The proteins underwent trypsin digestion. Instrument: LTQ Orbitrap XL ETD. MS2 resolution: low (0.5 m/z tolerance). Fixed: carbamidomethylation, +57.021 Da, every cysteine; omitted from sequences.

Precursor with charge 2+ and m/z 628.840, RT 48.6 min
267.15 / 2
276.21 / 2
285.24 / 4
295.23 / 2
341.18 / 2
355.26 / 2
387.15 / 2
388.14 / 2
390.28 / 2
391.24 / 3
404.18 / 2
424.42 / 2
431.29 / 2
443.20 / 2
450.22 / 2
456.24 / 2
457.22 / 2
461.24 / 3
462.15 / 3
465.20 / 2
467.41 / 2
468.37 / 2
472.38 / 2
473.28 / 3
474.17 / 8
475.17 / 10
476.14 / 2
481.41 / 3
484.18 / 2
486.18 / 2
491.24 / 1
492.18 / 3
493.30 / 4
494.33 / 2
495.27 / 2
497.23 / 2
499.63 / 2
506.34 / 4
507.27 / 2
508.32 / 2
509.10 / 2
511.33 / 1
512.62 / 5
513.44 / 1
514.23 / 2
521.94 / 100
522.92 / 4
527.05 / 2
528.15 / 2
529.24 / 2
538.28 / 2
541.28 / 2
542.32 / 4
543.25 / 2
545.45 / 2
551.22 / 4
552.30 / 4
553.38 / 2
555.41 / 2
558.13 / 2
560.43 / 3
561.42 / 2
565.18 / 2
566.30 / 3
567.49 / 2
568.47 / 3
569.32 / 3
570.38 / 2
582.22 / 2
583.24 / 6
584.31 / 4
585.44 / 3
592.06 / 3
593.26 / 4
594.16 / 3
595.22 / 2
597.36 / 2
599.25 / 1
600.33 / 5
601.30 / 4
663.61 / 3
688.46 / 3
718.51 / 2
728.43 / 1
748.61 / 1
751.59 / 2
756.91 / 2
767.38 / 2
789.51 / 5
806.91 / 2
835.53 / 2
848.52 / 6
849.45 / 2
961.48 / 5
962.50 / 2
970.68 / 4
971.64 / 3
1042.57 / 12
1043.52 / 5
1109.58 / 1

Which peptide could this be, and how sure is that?
TLPGVAVLDDKE, secure

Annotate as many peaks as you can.
391.24: y3
506.34: y4
507.27: y4 13C
521.94: y10(2+)
751.59: b8
789.51: y7
848.52: b9-18
849.45: b9-18 13C
1042.57: y10
1043.52: y10 13C